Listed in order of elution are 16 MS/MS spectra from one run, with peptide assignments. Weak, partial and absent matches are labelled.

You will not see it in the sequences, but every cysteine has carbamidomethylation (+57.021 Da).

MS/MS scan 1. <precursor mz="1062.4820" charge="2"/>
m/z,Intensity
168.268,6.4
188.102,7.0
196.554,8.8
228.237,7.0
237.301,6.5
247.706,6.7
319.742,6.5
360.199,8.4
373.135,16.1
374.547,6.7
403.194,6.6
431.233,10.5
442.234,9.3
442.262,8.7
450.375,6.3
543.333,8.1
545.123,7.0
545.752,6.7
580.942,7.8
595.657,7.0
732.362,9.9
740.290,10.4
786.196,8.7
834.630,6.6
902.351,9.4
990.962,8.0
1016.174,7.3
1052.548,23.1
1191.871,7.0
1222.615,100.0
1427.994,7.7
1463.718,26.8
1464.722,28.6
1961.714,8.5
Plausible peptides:
1) M(+15.99)AAITNYM(+15.99)EGRPNPDAQGR	0.60
Peak labels: 360.199 = y3, 431.233 = y4, 403.194 = b4

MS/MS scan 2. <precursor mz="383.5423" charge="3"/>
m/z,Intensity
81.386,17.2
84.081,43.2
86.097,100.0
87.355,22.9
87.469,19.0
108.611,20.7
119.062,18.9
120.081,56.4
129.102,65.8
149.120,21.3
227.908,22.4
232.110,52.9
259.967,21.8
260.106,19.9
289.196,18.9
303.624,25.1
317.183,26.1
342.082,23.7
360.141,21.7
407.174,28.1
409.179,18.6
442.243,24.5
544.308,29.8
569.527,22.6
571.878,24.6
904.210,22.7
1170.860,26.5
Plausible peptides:
1) CVFVVGPDKK	0.90
Peak labels: 544.308 = y5, 260.106 = b2, 407.174 = b3, 129.102 = y1-18, 232.110 = a2, 84.081 = imm K-17, 120.081 = imm F

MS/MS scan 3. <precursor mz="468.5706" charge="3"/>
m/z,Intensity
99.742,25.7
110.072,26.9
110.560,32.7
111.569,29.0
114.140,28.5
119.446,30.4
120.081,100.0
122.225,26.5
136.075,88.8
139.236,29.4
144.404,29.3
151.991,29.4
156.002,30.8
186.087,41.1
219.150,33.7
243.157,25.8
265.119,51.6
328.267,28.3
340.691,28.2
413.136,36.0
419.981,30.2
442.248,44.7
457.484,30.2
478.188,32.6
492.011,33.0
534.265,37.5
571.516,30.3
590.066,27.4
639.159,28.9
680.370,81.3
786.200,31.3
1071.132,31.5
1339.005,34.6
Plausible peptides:
1) ANYEFVPEAHVK	0.90
Peak labels: 680.370 = y6, 340.691 = y6^2, 186.087 = b2, 478.188 = b4, 534.265 = internal PEAHV, 110.072 = imm H, 120.081 = imm F, 136.075 = imm Y

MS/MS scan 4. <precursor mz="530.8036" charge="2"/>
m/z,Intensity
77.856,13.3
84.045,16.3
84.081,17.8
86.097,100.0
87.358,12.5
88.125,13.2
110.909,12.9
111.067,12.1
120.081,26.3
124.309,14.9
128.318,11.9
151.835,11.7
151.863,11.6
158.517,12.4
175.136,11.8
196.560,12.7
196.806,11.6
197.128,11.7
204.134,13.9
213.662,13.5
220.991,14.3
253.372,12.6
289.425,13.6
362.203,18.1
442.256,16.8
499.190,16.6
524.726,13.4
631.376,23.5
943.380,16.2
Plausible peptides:
1) TSLQGVLSAGK	0.90
Peak labels: 204.134 = y2, 362.203 = y4, 631.376 = y7, 84.045 = imm Q-17, 84.081 = imm K-17, 86.097 = imm L/I

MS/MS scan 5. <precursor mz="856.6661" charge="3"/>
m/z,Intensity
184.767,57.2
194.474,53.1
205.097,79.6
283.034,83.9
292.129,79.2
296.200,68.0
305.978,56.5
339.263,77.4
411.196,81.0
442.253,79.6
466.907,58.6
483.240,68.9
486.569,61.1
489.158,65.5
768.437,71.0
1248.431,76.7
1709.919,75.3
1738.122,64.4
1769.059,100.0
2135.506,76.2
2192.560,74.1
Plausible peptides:
1) GFSLDPNAQTCEDMDECDGNHR	0.60
Peak labels: 483.240 = y4, 1248.431 = y10, 205.097 = b2, 292.129 = b3, 411.196 = internal PNAQ

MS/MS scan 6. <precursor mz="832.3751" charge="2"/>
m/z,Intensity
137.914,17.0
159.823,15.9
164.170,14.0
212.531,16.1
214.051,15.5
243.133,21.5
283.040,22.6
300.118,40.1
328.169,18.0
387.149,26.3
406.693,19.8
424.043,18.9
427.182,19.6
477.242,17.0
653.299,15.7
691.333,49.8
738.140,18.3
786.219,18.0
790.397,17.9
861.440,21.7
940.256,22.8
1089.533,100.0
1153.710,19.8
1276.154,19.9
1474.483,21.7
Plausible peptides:
1) MGSPSDPMAVVDSNTR	0.90
Peak labels: 477.242 = y4, 691.333 = y6, 790.397 = y7, 861.440 = y8, 1089.533 = y10, 300.118 = internal PSD, 387.149 = internal SPSD

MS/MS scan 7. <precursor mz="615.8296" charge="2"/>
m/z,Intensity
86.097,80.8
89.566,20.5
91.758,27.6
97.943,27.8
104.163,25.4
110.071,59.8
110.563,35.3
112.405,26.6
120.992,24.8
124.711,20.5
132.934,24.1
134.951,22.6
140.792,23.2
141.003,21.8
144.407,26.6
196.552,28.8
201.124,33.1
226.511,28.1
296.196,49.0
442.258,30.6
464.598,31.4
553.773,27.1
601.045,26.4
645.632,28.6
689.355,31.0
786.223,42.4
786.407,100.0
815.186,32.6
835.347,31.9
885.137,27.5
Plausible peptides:
1) ISIMPGGGITER	0.90
Peak labels: 689.355 = y7, 786.407 = y8, 201.124 = b2, 296.196 = b3-18, 86.097 = imm L/I

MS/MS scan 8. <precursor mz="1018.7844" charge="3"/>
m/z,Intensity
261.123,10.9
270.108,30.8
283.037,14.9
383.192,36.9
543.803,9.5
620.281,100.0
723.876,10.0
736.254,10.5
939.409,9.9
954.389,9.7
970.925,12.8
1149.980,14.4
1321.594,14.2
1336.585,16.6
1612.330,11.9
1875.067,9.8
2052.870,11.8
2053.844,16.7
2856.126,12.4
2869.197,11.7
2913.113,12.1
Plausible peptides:
1) LPGDPYLEDDVAYNSEAERNADPCTSR	0.60
Peak labels: 620.281 = y5, 1149.980 = y20^2, 1336.585 = y23^2, 383.192 = b4, 261.123 = internal PY, 270.108 = internal PGD

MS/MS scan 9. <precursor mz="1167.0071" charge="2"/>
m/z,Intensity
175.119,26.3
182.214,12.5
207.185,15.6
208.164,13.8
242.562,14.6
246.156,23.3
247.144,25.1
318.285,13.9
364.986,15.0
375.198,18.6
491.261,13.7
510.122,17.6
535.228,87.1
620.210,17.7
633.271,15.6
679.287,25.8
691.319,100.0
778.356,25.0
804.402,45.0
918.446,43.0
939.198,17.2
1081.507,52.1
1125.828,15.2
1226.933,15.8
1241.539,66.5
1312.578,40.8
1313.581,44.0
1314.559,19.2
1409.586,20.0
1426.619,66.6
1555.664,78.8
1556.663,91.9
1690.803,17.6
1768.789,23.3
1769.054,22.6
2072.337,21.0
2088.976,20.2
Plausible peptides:
1) VFTGCNVENACYNLGVCAER	0.99
Peak labels: 175.119 = y1, 375.198 = y3, 535.228 = y4, 691.319 = y6, 804.402 = y7, 918.446 = y8, 1081.507 = y9, 1241.539 = y10, 1312.578 = y11, 1426.619 = y12, 1555.664 = y13, 1768.789 = y15, 247.144 = b2, 679.287 = b6, 778.356 = b7, 1409.586 = y12-17, 1313.581 = y11+i, 1556.663 = y13+i

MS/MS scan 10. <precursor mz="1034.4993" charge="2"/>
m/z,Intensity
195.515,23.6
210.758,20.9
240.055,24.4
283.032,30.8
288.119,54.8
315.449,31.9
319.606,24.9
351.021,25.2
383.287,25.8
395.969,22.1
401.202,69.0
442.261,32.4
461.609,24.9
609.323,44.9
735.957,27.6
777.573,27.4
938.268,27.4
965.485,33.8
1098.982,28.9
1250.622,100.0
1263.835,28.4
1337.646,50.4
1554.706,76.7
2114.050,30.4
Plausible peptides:
1) ISAELGCSPTSADVAAYLDK	0.90
Peak labels: 609.323 = y5, 965.485 = y9, 1250.622 = y12, 1337.646 = y13, 1554.706 = y15, 401.202 = b4, 288.119 = internal SAE

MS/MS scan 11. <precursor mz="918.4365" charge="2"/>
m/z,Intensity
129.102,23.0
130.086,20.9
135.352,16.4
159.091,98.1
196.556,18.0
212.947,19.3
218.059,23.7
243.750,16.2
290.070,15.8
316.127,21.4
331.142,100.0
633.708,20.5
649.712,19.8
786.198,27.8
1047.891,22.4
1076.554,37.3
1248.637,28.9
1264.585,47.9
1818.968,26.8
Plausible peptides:
1) CGIIQPGEDFICLEGK	0.60
Peak labels: 1264.585 = y11, 218.059 = b2, 331.142 = b3, 129.102 = y1-18, 130.086 = y1-17

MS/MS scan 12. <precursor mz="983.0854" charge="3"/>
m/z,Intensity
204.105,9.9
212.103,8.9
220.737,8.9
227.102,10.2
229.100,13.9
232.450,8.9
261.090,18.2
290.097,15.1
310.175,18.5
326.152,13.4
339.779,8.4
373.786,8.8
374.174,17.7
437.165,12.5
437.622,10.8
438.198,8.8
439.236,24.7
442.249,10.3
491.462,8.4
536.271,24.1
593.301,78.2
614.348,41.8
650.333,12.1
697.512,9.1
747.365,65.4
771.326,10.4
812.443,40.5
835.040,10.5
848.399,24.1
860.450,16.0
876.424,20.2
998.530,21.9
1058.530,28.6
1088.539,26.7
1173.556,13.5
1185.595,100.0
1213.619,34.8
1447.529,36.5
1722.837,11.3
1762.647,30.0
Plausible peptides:
1) KPEDWDEDMDGEWEPPMIPNPEYK	0.90
Peak labels: 310.175 = y2, 536.271 = y4, 747.365 = y6, 860.450 = y7, 1088.539 = y9, 1185.595 = y10, 593.301 = y10^2, 771.326 = b6, 1447.529 = b12, 1762.647 = b14, 227.102 = b4-17^2, 212.103 = internal PN, 229.100 = internal PM, 326.152 = internal PPM, 438.198 = internal PNPE, 439.236 = internal PPMI, 650.333 = internal PPMIPN

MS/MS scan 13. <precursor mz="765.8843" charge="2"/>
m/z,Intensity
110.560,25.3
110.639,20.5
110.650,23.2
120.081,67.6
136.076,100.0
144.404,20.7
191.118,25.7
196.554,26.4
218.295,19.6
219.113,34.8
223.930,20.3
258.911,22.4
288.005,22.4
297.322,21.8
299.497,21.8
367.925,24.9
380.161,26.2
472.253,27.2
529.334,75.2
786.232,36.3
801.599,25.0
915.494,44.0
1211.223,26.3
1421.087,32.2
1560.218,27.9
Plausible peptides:
1) AFYSFWAEPATIK	0.90
Peak labels: 529.334 = y5, 915.494 = y8, 219.113 = b2, 191.118 = a2, 120.081 = imm F, 136.076 = imm Y

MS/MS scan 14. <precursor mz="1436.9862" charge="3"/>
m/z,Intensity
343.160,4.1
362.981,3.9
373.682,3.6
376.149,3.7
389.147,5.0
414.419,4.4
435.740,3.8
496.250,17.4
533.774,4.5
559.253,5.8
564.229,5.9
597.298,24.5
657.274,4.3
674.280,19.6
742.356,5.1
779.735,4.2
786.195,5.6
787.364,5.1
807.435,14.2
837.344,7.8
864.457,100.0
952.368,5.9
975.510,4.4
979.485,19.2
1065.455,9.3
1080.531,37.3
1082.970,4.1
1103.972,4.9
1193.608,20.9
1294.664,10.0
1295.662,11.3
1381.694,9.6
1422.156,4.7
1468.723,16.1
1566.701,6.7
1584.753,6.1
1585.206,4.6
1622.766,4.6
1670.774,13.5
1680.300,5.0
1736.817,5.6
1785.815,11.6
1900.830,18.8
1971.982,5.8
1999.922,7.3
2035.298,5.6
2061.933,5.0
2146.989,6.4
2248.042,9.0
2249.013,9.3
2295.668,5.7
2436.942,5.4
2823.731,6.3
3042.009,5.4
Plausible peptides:
1) YDPSTCLDILNNGHSFQVTFVDDSDSSTLTDGPITGTYR	0.99
Peak labels: 496.250 = y4, 597.298 = y5, 807.435 = y7, 864.457 = y8, 979.485 = y9, 1080.531 = y10, 1193.608 = y11, 1294.664 = y12, 1381.694 = y13, 1468.723 = y14, 1670.774 = y16, 1785.815 = y17, 1900.830 = y18, 1999.922 = y19, 2146.989 = y20, 2248.042 = y21, 1622.766 = y30^2, 1736.817 = y32^2, 376.149 = b3, 564.229 = b5, 837.344 = b7, 952.368 = b8, 1065.455 = b9, 2061.933 = b18, 389.147 = internal CLD, 559.253 = internal PSTCL, 674.280 = internal PSTCLD, 1295.662 = y12+i

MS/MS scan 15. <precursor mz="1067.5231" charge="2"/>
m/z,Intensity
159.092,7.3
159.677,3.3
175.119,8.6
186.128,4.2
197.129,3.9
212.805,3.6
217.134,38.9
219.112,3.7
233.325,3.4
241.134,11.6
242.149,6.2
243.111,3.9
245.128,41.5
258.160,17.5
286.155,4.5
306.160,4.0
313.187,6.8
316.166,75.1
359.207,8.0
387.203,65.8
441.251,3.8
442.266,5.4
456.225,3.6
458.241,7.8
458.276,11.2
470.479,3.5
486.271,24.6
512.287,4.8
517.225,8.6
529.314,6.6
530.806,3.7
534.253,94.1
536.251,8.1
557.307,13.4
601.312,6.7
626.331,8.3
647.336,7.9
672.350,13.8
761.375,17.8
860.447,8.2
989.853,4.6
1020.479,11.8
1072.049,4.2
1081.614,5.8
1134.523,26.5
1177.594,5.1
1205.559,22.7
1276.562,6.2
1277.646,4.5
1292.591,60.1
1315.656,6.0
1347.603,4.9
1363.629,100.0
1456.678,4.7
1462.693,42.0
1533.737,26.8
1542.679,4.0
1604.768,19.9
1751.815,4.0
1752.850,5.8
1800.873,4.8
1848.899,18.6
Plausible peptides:
1) WVPFAAVASANCVNIPMMR	0.99
Peak labels: 175.119 = y1, 306.160 = y2, 534.253 = y4, 647.336 = y5, 761.375 = y6, 860.447 = y7, 1020.479 = y8, 1134.523 = y9, 1205.559 = y10, 1292.591 = y11, 1363.629 = y12, 1462.693 = y13, 1533.737 = y14, 1604.768 = y15, 1848.899 = y17, 286.155 = b2, 601.312 = b5, 672.350 = b6, 517.225 = y4-17, 258.160 = a2, 197.129 = internal VP, 217.134 = internal PF-28, 219.112 = internal FA, 242.149 = internal AAV, 245.128 = internal PF, 313.187 = internal AAVA, 316.166 = internal PFA, 387.203 = internal PFAA, 456.225 = internal NIPM, 486.271 = internal PFAAV, 557.307 = internal PFAAVA, 159.092 = imm W

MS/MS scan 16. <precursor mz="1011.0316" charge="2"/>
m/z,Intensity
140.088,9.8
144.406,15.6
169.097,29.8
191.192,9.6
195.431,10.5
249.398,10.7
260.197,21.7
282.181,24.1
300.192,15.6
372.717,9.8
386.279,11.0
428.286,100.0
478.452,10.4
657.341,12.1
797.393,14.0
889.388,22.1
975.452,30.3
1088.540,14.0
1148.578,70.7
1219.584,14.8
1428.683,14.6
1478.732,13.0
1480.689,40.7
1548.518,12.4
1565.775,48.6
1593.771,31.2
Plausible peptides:
1) DGFREVVGDLMFNIPAIK	0.90
Peak labels: 260.197 = y2, 428.286 = y4, 975.452 = b9, 1088.540 = b10, 1219.584 = b11, 1480.689 = b13, 1593.771 = b14, 797.393 = b14^2, 1565.775 = a14, 169.097 = internal PA, 282.181 = internal IPA

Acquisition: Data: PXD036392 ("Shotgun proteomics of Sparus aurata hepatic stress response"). Species: Sparus aurata. Sample details: material: liver; trial: net handling; time: 45 days. Digested with trypsin. Instrument of acquisition: Q Exactive.